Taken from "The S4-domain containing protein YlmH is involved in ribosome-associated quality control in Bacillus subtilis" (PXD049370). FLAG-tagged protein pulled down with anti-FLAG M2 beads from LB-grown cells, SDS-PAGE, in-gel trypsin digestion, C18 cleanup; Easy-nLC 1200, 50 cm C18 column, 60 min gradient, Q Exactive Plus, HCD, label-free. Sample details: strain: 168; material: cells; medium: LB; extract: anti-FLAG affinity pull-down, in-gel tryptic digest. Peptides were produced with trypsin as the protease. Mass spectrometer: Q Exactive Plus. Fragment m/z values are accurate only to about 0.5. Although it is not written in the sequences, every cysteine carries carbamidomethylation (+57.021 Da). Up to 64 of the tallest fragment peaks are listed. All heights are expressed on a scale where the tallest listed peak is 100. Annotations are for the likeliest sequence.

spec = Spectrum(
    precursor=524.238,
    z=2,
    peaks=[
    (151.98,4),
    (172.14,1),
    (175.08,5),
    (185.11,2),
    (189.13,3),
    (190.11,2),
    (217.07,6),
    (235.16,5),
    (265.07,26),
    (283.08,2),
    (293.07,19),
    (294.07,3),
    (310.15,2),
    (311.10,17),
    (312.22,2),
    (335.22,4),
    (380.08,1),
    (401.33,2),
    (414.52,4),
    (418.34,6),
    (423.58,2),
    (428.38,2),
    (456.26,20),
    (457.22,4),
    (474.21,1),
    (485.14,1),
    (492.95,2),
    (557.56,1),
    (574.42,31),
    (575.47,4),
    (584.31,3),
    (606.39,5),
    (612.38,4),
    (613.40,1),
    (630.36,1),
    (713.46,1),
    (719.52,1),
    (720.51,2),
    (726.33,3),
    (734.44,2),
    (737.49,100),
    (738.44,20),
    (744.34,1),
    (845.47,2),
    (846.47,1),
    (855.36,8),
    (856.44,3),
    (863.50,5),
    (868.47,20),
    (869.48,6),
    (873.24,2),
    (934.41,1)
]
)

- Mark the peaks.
  175.08: y1 | 293.07: b2-H2O | 311.10: b2 | 401.33: y3-NH3 | 418.34: y3 | 456.26: b3-H2O | 574.42: y5 | 575.47: y5 iso1 | 612.38: b5-H2O | 613.40: b5-H2O iso1 | 630.36: b5 | 726.33: b6-H2O | 737.49: y6 | 738.44: y6 iso1 | 855.36: b7-H2O | 868.47: y7 | 869.48: y7 iso1

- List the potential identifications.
  (+42.01)-HMYGVNER 85%; alternatively something else 15%

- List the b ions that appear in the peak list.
  b2 and b5.

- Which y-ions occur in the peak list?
  y1, y3, y5, y6 and y7.